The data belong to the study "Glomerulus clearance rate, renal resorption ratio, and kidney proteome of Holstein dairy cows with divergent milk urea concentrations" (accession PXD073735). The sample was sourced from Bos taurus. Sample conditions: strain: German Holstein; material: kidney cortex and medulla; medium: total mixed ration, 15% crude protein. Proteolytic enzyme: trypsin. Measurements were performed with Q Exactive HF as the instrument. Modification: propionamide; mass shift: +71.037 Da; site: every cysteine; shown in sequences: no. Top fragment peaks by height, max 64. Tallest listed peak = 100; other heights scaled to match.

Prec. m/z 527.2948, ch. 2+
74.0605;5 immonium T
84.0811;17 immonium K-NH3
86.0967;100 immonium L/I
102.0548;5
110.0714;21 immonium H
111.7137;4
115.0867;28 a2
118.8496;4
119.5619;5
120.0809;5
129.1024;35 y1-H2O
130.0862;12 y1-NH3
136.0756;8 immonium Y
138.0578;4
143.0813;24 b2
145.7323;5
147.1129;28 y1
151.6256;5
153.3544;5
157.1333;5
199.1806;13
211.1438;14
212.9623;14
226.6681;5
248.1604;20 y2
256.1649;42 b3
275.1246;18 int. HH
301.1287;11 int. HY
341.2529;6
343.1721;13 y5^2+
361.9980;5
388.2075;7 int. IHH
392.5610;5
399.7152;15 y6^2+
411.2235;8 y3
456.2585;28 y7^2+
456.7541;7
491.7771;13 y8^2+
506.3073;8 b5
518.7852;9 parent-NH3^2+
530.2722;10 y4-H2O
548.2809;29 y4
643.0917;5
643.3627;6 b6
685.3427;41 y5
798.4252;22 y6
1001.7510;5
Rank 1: AALIHHYTK
Est. probability: 0.99
Other candidates: none
Mods: none
Mass error: -1.6 ppm
Source protein: 4-hydroxy-2-oxoglutarate aldolase, mitochondrial (HOGA1, Q0P5I5)
Location: 148-156
Precursor neutral mass: 1052.575 Da
Residues whose order the peaks leave open: none